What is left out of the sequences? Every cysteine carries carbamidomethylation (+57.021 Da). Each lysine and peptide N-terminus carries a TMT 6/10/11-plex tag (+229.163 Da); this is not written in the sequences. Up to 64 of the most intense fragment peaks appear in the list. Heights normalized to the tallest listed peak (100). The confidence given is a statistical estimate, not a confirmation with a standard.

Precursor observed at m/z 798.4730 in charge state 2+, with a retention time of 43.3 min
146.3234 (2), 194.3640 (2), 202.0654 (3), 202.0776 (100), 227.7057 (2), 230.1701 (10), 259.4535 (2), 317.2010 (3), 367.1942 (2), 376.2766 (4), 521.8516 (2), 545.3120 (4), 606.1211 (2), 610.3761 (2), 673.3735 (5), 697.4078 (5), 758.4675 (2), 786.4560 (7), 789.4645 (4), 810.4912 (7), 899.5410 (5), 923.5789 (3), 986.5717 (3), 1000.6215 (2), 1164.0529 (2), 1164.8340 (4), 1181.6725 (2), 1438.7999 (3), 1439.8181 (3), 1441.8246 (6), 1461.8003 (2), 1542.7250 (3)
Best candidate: SVEQILSSFK (confidence 99%)
Formula: C67[13C]8H124N14[15N]2O21
Monoisotopic mass: 1594.9336 Da
Error: -1.4 ppm
Backbone bonds with an ion: 7 of 9
Observed mass: 1594.931 Da
Residues the ladder does not order: V2-E3, S8-F9
Assigned peaks:
230.1701 → cleaved tag
786.4560 → b5
810.4912 → y5
899.5410 → b6
673.3735 → b4
697.4078 → y4
376.2766 → y1
789.4645 → p-H2O^2+
545.3120 → b3
317.2010 → b1
986.5717 → b7
923.5789 → y6
610.3761 → y3

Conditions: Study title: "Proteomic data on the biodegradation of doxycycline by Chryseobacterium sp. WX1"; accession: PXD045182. The sample was obtained from Chryseobacterium sp. P567. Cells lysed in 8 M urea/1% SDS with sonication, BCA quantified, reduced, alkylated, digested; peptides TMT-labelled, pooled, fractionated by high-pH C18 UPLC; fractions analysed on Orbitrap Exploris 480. Sample conditions: strain: WX1; material: cells; time: 24 h; medium: doxycycline degradation medium. The sample was digested using trypsin. How were the spectra acquired? On Orbitrap Exploris 480, using HCD.